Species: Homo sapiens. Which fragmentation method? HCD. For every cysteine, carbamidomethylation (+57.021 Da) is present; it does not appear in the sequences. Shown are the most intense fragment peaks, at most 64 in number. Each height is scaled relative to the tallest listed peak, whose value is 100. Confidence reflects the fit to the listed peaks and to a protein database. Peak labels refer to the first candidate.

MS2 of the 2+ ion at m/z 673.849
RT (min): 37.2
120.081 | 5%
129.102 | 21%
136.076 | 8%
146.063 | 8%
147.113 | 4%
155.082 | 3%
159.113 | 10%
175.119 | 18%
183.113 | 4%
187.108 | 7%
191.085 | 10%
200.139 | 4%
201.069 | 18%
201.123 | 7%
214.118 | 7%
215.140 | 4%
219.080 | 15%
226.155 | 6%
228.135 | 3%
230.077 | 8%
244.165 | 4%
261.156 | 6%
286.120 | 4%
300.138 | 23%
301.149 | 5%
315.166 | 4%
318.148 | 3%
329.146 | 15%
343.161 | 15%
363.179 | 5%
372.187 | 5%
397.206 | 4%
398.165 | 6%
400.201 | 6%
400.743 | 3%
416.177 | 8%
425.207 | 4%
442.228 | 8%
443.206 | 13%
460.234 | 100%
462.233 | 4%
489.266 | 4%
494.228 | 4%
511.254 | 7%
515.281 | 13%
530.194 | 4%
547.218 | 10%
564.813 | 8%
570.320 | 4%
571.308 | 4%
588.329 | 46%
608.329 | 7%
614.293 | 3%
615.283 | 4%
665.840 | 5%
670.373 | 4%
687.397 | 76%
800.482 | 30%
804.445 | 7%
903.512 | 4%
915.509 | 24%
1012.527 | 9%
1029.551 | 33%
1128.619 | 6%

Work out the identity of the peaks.
y1 +R: 175.119
y3 +GM: 363.179
y4 +P: 460.234
y5 +K: 588.329
y6 +V: 687.397
y7 +I: 800.482
y7^2: 400.743
y8 +D: 915.509
y9 +N: 1029.551
y9^2: 515.281
y10 +V: 1128.619
y10^2: 564.813
y11^2 +S: 608.329
b2 +MS: 219.080
b3 +V: 318.148
b5 +ND: 547.218
y4-NH3: 443.206
y5-NH3: 571.308
y6-NH3: 670.373
y9-NH3: 1012.527
b2-H2O: 201.069
b3-H2O: 300.138
b5-NH3: 530.194
a2: 191.085
PG internal: 155.082
SV-CO internal: 159.113
SV internal: 187.108
VN internal: 214.118
KP internal: 226.155
ND internal: 230.077
PGM internal: 286.120
SVN internal: 301.149
VND internal: 329.146
NDI internal: 343.161
SVND internal: 416.177
VNDI internal: 442.228

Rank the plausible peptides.
MSVNDIVKPGMR 99%

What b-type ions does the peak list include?
b2, b3 and b5.

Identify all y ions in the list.
y1, y3, y4, y5, y6, y7, y8, y9, y10 and y11.

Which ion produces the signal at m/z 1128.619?
Ion: y10. m/z: 1128.619. Corresponds to the last 10 residues (VNDIVKPGMR), charge 1+.